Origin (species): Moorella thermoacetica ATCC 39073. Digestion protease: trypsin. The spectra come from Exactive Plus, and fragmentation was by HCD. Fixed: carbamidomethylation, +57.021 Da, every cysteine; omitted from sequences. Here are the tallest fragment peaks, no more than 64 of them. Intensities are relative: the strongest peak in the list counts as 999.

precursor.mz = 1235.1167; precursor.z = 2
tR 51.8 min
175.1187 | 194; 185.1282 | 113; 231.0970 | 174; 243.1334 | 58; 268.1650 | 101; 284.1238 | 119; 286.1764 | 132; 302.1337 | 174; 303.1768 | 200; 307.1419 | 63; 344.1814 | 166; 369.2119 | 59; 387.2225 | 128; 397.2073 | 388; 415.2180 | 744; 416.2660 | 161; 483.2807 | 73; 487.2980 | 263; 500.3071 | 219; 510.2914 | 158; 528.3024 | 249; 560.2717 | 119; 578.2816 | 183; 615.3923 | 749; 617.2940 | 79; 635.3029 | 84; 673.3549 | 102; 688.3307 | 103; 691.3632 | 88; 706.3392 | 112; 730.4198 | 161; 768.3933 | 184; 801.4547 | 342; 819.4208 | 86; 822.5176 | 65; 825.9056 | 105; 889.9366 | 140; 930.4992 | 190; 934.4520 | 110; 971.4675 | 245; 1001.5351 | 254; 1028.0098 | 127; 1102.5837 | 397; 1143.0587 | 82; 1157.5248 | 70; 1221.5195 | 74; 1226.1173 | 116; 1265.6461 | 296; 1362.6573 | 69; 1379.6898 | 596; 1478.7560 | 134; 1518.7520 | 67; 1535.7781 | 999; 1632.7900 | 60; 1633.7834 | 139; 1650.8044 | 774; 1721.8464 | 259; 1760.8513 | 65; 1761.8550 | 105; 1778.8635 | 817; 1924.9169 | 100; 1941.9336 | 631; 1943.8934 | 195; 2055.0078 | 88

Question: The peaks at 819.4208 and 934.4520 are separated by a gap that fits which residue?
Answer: Here the gap is 115.0312, a match for aspartate (D) with its residue mass of 115.0269.

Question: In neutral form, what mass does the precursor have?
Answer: 2468.219 Da; that is (m/z − 1.00728) times 2.

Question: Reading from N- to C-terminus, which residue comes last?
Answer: Arginine, i.e. R.

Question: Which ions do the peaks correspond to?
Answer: {"175.1187": "y1 +R", "303.1768": "y2 +Q", "487.2980": "y4 +AI", "615.3923": "y5 +K", "730.4198": "y6 +D", "801.4547": "y7 +A", "930.4992": "y8 +E", "1001.5351": "y9 +A", "1102.5837": "y10 +T", "1265.6461": "y11 +Y", "1379.6898": "y12 +N", "1478.7560": "y13 +V", "1535.7781": "y14 +G", "768.3933": "y14²⁺", "1650.8044": "y15 +D", "825.9056": "y15²⁺", "1721.8464": "y16 +A", "1778.8635": "y17 +G", "889.9366": "y17²⁺", "1941.9336": "y18 +Y", "971.4675": "y18²⁺", "2055.0078": "y19 +I", "1028.0098": "y19²⁺", "1143.0587": "y21²⁺ +TE", "185.1282": "b2 +IA", "286.1764": "b3 +T", "415.2180": "b4 +E", "528.3024": "b5 +I", "691.3632": "b6 +Y", "819.4208": "b8 +GA", "934.4520": "b9 +D", "1362.6573": "y12-NH3", "1518.7520": "y14-NH3", "1632.7900": "y15-H2O", "1633.7834": "y15-NH3", "1760.8513": "y17-H2O", "1924.9169": "y18-NH3", "268.1650": "b3-H2O", "397.2073": "b4-H2O", "510.2914": "b5-H2O", "673.3549": "b6-H2O", "387.2225": "a4", "500.3071": "a5", "1226.1173": "precursor-H2O²⁺", "231.0970": "internal-TE", "243.1334": "internal-EI", "284.1238": "internal-ATE-H2O", "302.1337": "internal-ATE", "344.1814": "internal-TEI", "1761.8550": "y17-H2O iso1"}

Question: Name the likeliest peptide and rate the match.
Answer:
- IATEIYGADGVNYTAEADKAIQR - 99%

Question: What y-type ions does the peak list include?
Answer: y1, y2, y4, y5, y6, y7, y8, y9, y10, y11, y12, y13, y14, y15, y16, y17, y18, y19 and y21.